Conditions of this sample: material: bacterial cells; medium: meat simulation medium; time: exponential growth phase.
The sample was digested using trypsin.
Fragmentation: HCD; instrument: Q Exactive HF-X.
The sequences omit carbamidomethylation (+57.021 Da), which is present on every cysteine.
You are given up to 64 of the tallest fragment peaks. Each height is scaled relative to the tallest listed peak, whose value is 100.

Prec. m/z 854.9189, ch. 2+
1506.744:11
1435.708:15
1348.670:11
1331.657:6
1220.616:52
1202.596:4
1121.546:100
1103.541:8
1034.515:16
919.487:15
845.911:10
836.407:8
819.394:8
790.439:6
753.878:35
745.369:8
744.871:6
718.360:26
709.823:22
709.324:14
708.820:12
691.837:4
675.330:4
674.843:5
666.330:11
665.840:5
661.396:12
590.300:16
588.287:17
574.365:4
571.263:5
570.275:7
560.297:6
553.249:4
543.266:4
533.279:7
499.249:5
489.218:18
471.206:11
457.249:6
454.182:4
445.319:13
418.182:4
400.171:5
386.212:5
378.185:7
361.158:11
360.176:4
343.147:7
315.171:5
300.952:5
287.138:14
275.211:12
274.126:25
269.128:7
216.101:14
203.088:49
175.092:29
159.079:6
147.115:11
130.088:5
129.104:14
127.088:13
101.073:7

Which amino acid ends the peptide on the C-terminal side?
Lysine (K).

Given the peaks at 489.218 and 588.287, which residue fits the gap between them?
That is a gap of 99.069, so it matches valine (V) (residue mass 99.068).

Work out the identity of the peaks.
1121.546 y10 | 1220.616 y11 | 203.088 b2 | 753.878 y14²⁺ | 175.092 a2 | 718.360 y13²⁺ | 274.126 b3 | 489.218 b5 | 588.287 b6 | 1034.515 y9 | 919.487 y8 | 1435.708 y13 | 129.104 y1-H2O | 216.101 internal SQ | 287.138 internal ASQ | 445.319 y4 | 275.211 y2 | 661.396 y6 | 1348.670 y12 | 361.158 b4 | 666.330 y12-NH3²⁺ | 1506.744 y14 | 471.206 b5-H2O | 147.115 y1 | 845.911 parent-H2O²⁺ | 1103.541 y10-H2O | 745.369 y14-NH3²⁺ | 819.394 y15²⁺ | 101.073 Imm-Q | 343.147 b4-H2O | 269.128 internal ASQ-H2O | 570.275 b6-H2O | 790.439 y7 | 1331.657 y12-NH3 | 159.079 internal AS | 744.871 y14-H2O²⁺ | 560.297 a6 | 665.840 y12-H2O²⁺ | 674.843 y12²⁺ | 315.171 internal SQV | 571.263 b6-NH3 | 130.088 y1-NH3 | 1202.596 y11-H2O | 418.182 internal MASQ | 574.365 y5

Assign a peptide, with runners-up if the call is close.
AMASQVSDEESEGLKK
Certainty: very strong
Close rivals: none in contention

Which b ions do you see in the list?
b2, b3, b4, b5 and b6.

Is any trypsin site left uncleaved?
1 missed: after K15.

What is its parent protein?
Protein GrpE (grpE, A0AAW9JZN9, Carnobacterium maltaromaticum), residues 94 to 109.